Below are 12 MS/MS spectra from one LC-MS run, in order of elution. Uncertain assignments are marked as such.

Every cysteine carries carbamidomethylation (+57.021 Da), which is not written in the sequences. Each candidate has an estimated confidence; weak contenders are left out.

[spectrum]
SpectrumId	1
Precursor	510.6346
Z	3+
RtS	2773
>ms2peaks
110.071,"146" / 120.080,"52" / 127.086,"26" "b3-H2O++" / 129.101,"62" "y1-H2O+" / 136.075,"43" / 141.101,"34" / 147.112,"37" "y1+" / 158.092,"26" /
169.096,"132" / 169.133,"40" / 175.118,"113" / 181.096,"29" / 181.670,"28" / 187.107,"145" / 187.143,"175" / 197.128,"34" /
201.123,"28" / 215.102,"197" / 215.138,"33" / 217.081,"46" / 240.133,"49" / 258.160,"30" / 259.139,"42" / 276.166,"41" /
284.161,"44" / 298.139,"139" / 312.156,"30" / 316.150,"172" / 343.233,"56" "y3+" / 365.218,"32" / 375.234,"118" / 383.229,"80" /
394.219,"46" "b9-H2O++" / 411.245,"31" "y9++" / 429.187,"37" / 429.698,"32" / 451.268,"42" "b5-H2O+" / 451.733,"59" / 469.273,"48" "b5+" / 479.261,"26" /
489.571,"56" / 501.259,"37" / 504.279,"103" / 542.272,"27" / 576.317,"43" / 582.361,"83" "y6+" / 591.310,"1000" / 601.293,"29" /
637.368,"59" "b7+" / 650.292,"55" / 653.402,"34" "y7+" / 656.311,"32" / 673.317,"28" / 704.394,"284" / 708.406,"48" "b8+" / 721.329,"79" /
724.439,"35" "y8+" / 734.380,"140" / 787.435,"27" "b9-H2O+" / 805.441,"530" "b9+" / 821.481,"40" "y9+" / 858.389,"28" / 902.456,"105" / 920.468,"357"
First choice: KAAPTPAAPAAPAAPVK picked at isotope +1, probability 0.99
Intensity explained: 21%
Backbone bonds with an ion: 8 of 16
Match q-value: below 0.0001
Observed mass: 1528.882 Da (M+1 peak)
Residues whose order the peaks leave open: K1-T5, P6-A7, P12-A14, P15-V16

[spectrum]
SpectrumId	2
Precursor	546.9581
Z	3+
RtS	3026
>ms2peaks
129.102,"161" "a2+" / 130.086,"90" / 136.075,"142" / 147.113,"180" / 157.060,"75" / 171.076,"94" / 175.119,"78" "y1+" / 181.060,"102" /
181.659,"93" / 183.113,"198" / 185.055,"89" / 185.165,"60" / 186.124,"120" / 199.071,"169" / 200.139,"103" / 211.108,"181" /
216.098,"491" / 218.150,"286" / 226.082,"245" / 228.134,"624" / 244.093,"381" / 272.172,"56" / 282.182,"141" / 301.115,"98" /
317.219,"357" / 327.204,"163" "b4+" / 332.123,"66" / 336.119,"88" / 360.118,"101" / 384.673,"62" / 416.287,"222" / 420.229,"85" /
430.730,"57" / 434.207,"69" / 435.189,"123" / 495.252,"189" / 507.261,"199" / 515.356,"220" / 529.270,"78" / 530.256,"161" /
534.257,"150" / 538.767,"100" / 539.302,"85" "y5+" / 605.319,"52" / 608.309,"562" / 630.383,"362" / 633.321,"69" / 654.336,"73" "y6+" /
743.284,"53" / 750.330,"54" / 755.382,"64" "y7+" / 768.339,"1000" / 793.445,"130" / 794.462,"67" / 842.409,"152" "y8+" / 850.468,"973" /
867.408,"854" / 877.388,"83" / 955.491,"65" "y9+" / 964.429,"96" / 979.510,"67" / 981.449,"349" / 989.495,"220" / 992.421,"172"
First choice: VGVAATGGALSTN[Deamidated]GHAVR, probability 0.80; alternatively something else, probability 0.20
Observed mass: 1637.852 Da

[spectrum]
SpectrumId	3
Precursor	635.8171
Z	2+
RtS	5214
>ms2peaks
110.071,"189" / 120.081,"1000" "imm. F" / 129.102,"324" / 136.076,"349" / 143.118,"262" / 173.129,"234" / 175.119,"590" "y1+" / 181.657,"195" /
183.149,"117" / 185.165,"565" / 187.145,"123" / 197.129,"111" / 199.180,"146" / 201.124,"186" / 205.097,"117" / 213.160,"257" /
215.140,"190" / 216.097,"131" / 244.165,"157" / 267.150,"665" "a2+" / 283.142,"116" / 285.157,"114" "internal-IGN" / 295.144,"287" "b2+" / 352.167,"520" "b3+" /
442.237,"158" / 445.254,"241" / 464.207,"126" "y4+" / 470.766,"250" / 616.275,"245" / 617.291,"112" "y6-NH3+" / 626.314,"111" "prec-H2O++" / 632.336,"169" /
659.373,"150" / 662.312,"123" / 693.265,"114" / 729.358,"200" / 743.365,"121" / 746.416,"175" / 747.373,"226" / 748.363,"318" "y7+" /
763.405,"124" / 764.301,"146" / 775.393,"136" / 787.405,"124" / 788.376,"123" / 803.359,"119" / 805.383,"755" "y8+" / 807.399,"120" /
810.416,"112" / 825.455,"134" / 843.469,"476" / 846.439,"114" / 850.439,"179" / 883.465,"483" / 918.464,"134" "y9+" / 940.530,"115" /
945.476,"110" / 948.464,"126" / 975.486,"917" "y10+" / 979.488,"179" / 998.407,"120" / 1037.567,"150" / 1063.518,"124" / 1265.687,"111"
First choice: FFGIGNGLSSDR picked at isotope +1, probability 0.99
Intensity explained: 38%
Backbone bonds with an ion: 6 of 11
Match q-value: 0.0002
Observed mass: 1269.620 Da (M+1 peak)
Residues whose order the peaks leave open: N6-L8, S9-D11

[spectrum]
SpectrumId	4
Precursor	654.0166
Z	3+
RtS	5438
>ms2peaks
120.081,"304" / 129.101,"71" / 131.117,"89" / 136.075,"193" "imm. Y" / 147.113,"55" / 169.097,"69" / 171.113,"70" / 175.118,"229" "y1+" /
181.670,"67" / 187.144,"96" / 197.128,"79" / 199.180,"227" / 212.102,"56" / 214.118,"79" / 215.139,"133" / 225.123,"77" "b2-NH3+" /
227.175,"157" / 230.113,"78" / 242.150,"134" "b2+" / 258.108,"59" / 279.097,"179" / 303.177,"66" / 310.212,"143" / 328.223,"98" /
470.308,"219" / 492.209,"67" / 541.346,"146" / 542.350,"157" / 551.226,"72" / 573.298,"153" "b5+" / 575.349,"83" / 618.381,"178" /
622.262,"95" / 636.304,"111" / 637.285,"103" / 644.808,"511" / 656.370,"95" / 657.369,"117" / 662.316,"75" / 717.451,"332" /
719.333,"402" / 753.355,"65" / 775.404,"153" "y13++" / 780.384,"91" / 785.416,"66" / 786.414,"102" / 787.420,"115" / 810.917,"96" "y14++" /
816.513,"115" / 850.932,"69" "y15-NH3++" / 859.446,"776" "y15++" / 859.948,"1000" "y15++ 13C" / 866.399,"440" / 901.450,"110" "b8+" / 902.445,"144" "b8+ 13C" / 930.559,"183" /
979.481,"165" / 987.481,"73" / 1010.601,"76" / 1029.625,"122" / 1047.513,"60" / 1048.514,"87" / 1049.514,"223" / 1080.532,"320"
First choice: LQPAYEQALETGRDLVR picked at isotope +1, probability 0.90
Intensity explained: 30%
Backbone bonds with an ion: 6 of 16
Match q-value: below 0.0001
Observed mass: 1959.028 Da (M+1 peak)
Residues whose order the peaks leave open: L1-Q2, E6-A8, L9-V16

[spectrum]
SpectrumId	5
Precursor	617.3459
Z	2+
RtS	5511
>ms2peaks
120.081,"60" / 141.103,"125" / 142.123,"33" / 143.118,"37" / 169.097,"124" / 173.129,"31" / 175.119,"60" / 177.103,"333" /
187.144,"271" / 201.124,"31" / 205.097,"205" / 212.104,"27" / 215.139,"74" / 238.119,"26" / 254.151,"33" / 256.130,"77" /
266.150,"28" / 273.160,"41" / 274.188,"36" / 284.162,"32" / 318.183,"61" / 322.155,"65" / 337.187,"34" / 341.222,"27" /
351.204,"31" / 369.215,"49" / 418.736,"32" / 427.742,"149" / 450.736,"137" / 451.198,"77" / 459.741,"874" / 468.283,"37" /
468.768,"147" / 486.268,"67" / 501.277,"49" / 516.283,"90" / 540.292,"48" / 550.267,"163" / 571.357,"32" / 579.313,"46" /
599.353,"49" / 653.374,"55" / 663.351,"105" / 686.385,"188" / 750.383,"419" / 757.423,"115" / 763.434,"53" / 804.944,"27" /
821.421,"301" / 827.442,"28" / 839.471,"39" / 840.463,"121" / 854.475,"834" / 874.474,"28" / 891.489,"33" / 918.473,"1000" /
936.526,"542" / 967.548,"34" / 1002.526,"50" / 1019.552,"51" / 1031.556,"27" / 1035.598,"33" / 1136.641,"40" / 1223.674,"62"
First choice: unassigned
Observed mass: 1232.677 Da

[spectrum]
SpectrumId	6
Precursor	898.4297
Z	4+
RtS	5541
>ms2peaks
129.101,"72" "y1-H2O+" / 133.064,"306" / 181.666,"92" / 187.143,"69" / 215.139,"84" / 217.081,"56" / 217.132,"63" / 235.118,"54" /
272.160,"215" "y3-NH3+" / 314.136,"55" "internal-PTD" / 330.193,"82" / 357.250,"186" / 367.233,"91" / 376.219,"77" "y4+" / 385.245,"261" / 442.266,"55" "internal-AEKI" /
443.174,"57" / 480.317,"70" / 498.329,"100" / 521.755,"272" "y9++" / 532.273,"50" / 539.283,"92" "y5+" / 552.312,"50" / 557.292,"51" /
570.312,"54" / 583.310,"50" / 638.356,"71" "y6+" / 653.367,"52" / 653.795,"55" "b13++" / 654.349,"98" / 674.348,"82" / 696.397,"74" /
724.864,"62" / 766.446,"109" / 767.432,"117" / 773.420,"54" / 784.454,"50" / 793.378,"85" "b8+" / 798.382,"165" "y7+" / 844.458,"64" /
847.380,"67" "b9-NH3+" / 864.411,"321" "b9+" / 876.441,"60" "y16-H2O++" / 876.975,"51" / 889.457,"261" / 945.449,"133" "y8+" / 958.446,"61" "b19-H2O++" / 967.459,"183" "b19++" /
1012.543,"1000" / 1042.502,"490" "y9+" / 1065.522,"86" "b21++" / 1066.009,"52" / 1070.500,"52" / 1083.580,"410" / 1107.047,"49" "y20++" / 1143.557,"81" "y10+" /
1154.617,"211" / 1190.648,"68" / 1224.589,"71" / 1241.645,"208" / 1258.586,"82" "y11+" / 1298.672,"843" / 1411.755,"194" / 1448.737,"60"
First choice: AIGHGWGNAPTDEADAEKIPVTTDTPFCVYSAAK picked at isotope +1, probability 0.90
Intensity explained: 32%
Backbone bonds with an ion: 14 of 33
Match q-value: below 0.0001
Observed mass: 3589.690 Da (M+1 peak)
Residues whose order the peaks leave open: A1-N8, P10-E13, D15-I19, P20-V21, S31-K34

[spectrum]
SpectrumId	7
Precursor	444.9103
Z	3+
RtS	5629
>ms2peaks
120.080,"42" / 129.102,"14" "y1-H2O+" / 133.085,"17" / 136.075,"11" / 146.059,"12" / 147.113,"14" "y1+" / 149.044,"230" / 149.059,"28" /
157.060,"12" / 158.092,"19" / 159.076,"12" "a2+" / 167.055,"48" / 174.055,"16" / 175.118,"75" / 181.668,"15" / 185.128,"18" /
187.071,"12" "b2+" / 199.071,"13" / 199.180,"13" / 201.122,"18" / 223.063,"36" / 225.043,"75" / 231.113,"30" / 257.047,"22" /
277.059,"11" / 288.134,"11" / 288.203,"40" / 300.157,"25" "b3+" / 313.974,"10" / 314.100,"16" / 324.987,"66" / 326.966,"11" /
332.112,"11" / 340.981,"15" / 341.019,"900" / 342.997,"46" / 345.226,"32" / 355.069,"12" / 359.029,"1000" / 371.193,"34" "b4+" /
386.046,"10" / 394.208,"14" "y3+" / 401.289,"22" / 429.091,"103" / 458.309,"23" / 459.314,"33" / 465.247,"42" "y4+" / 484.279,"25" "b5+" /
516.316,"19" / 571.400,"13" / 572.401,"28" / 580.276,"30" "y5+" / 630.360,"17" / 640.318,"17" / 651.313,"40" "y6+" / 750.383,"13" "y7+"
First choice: ADIALVVADAGW[Trp->Kynurenin]K, probability 0.40; alternatively something else, probability 0.60
Observed mass: 1331.709 Da

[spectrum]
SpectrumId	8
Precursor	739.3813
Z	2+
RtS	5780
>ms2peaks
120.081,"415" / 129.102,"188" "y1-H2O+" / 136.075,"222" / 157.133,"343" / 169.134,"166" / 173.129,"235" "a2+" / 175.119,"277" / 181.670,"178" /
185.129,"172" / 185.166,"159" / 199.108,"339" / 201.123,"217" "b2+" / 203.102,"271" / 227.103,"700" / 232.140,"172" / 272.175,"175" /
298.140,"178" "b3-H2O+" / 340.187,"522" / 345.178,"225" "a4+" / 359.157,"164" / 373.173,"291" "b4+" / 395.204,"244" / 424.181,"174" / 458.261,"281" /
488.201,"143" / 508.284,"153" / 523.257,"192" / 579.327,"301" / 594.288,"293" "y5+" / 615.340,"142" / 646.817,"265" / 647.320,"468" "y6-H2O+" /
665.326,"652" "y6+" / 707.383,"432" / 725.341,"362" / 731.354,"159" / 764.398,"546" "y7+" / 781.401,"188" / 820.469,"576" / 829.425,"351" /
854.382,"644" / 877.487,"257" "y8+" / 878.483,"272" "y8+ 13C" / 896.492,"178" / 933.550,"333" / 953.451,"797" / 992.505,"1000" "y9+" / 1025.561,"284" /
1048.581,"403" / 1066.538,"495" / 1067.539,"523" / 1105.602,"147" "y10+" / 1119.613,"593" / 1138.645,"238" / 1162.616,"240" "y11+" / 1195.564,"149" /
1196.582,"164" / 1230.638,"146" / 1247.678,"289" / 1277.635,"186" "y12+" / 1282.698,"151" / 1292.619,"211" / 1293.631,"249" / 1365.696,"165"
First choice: LSDGIDIVAGW[Trp->Kynurenin]AEK, probability 0.85; alternatively something else, probability 0.15
Intensity explained: 27%
Backbone bonds with an ion: 8 of 13
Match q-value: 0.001
Observed mass: 1476.748 Da
Residues whose order the peaks leave open: L1-S2, G10-K14
Likely interfering peptide: TEQADLLQALYGR, charge 2, m/z 739.39; its peaks: 175.119 -> y1+, 232.140 -> y2+, 359.157 -> b3+, 395.204 -> y3+, 579.327 -> y5+, 707.383 -> y6+, 820.469 -> y7+, 933.550 -> y8+, 1048.581 -> y9+, 1119.613 -> y10+, 1247.678 -> y11+

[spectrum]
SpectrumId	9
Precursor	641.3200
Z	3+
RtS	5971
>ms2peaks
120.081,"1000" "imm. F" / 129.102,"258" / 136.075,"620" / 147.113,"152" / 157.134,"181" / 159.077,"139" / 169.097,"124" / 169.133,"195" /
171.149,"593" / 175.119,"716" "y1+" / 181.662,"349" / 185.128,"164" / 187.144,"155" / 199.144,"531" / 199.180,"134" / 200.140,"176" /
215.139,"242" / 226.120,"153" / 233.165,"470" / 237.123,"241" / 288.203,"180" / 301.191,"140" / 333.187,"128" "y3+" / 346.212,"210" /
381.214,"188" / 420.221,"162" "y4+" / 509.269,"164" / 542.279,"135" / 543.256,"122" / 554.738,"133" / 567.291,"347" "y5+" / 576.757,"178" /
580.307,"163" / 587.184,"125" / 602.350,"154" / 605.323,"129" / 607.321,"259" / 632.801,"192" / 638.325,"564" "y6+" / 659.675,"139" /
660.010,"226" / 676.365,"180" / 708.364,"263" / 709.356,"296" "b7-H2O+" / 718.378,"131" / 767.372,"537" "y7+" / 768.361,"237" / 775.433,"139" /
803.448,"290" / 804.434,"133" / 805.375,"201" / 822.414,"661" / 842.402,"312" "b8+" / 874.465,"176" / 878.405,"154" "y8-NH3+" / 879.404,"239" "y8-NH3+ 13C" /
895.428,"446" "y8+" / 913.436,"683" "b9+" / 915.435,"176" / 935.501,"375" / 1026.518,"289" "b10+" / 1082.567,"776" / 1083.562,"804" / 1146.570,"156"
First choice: GDGRIDLDALQEAFSSAR picked at isotope +1, probability 0.99
Intensity explained: 32%
Backbone bonds with an ion: 9 of 17
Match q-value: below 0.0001
Observed mass: 1920.938 Da (M+1 peak)
Residues whose order the peaks leave open: G1-D8, S16-A17

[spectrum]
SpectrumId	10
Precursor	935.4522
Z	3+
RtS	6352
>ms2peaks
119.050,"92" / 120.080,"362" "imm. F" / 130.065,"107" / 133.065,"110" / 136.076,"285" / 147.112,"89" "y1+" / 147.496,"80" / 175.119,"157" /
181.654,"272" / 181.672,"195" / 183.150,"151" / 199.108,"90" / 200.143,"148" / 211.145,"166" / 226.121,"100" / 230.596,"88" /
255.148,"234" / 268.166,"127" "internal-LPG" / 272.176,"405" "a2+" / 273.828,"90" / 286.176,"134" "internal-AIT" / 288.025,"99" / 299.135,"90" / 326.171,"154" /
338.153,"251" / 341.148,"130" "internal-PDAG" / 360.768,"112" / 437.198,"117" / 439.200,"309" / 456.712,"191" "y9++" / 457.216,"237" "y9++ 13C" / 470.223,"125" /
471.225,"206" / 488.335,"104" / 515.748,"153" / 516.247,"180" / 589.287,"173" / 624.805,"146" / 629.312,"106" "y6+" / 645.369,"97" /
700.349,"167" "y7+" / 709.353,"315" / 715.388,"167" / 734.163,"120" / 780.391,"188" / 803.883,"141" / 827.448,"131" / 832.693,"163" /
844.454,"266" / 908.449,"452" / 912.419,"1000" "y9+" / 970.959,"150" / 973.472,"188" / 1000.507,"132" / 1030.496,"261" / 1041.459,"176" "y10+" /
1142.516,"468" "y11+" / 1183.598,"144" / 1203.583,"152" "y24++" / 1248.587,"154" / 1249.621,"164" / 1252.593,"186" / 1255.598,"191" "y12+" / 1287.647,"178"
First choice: WLPGIADGSLTM[Oxidation]AFAITEPDAGSNSHK picked at isotope +2, probability 0.80; alternatively W[Oxidation]LPGIADGSLTMAFAITEPDAGSNSHK picked at isotope +2, probability 0.10; alternatively something else, probability 0.10
Observed mass: 2803.335 Da (M+2 peak)

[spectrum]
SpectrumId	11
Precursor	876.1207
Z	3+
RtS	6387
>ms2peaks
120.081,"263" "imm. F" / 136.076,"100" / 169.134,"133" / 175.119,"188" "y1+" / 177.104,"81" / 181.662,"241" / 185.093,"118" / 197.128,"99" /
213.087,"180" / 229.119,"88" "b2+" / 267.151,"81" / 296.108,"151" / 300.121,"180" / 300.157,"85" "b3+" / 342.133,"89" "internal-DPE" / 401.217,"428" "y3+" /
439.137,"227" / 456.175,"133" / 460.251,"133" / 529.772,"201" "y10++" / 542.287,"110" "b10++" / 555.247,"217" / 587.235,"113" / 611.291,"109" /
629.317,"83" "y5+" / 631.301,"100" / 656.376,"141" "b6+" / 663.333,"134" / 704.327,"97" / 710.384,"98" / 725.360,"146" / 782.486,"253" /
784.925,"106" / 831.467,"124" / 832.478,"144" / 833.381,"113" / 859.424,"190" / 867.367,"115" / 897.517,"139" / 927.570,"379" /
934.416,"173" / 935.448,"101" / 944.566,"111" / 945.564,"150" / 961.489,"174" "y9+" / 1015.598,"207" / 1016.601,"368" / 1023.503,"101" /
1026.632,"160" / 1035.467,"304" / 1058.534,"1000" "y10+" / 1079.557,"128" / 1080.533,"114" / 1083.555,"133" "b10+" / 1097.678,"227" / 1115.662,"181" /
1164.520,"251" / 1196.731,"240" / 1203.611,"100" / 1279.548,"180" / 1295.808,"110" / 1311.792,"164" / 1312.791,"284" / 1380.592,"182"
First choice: IDALSRPGSWLASNVPGAGFLDPER picked at isotope +1, probability 0.90
Intensity explained: 27%
Backbone bonds with an ion: 9 of 24
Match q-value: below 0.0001
Observed mass: 2625.340 Da (M+1 peak)
Residues whose order the peaks leave open: I1-D2, L4-R6, P7-W10, L11-V15, G17-F20, L21-D22, P23-E24

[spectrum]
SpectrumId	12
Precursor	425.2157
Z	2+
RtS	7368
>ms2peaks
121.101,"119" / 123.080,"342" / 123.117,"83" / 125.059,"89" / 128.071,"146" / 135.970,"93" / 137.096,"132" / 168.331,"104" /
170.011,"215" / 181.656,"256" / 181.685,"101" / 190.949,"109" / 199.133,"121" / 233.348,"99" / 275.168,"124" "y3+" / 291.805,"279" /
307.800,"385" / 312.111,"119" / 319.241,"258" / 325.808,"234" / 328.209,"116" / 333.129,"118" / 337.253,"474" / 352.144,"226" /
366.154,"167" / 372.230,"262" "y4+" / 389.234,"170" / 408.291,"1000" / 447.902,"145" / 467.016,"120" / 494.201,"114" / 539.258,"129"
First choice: M[Oxidation]TIDPGAK picked at isotope +1, probability 0.35; alternatively something else, probability 0.65
Observed mass: 848.417 Da (M+1 peak)

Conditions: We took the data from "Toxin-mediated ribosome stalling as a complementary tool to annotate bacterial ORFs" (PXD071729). Taxonomy: Mycobacterium tuberculosis H37Rv. The sample was digested using trypsin. Instrument | Orbitrap Eclipse.